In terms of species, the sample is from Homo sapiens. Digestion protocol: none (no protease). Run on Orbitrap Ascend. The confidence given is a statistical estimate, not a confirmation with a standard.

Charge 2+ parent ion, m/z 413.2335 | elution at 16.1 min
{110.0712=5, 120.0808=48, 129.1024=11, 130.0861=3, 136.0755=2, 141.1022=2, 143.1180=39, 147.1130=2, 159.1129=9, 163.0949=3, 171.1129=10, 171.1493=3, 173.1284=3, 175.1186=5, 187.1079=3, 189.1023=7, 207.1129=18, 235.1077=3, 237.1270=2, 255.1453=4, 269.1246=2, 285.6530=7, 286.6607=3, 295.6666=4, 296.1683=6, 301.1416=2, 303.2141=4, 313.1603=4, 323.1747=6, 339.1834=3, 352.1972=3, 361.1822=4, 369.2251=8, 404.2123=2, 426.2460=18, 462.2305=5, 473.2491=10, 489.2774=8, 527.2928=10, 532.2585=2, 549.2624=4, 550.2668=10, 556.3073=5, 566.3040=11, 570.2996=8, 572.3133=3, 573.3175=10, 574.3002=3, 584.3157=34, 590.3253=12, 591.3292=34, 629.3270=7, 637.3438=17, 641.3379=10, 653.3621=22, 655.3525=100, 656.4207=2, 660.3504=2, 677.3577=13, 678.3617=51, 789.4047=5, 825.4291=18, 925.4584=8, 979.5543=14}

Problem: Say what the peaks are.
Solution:
655.3525  y7
143.1180  a2
584.3157  y6
426.2460  y4
637.3438  y7-H2O
566.3040  y6-H2O
171.1129  b2
527.2928  y5
369.2251  y3
175.1186  y1
255.1453  y2-NH3
352.1972  y3-NH3

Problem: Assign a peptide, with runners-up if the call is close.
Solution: AVAGTGPPR (99%)

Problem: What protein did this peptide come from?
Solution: Pre-mRNA-processing factor 40 homolog B (PRPF40B, Q6NWY9), residues 87 to 95.

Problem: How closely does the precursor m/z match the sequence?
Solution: Error in ppm: +2.4 (calculated m/z 413.2325).

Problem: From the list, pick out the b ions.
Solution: b2.

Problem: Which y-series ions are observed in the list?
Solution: y1, y3, y4, y5, y6 and y7.